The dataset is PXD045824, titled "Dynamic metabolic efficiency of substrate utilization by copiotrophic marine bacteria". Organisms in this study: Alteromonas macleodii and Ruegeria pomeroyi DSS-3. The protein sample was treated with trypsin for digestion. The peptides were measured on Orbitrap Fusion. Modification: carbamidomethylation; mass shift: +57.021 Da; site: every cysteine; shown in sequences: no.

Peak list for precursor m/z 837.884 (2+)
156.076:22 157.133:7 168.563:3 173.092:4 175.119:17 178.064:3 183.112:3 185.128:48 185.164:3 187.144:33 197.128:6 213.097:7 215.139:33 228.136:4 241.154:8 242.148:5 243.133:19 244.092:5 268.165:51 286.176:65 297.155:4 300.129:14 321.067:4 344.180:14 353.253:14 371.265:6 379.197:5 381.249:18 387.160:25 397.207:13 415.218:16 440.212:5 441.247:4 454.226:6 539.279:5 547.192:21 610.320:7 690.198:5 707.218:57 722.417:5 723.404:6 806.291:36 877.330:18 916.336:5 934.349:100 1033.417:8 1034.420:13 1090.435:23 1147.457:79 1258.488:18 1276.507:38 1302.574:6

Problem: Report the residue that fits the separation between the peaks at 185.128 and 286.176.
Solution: Between the peaks lies a gap of 101.048, matching threonine (T), for which the residue mass is 101.048.

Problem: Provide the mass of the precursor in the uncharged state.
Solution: In daltons, 1673.753, from (m/z − 1.00728) × 2.

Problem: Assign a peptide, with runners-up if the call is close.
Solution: IATLEGGVGAVCCSSGH
Certainty: confident

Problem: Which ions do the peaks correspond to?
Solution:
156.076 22 y1
157.133 7 a2
168.563 3 n/a
173.092 4 AT internal
175.119 17 n/a
178.064 3 n/a
183.112 3 n/a
185.128 48 b2
185.164 3 n/a
187.144 33 TL-CO internal
197.128 6 TL-H2O internal
213.097 7 y2
215.139 33 TL internal
228.136 4 VGA internal
241.154 8 n/a
242.148 5 n/a
243.133 19 LE internal
244.092 5 EGG internal
268.165 51 b3-H2O
286.176 65 b3
297.155 4 n/a
300.129 14 y3
321.067 4 CC internal
344.180 14 TLE internal
353.253 14 n/a
371.265 6 n/a
379.197 5 n/a
381.249 18 b4-H2O
387.160 25 y4
397.207 13 n/a
415.218 16 ATLE internal
440.212 5 n/a
441.247 4 n/a
454.226 6 n/a
539.279 5 n/a
547.192 21 y5
610.320 7 n/a
690.198 5 n/a
707.218 57 y6
722.417 5 n/a
723.404 6 b8-H2O
806.291 36 y7
877.330 18 y8
916.336 5 y9-H2O
934.349 100 y9
1033.417 8 y10
1034.420 13 n/a
1090.435 23 y11
1147.457 79 y12
1258.488 18 y13-H2O
1276.507 38 y13
1302.574 6 n/a

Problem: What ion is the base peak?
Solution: The signal at m/z 934.349 is annotated y9: the last 9 residues (GAVCCSSGH), charge 1+.

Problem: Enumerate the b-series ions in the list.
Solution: b2 and b3.

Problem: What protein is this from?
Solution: O-acetylhomoserine aminocarboxypropyltransferase (SPO1431, Q5LTI3, Ruegeria pomeroyi), residues 73 to 89.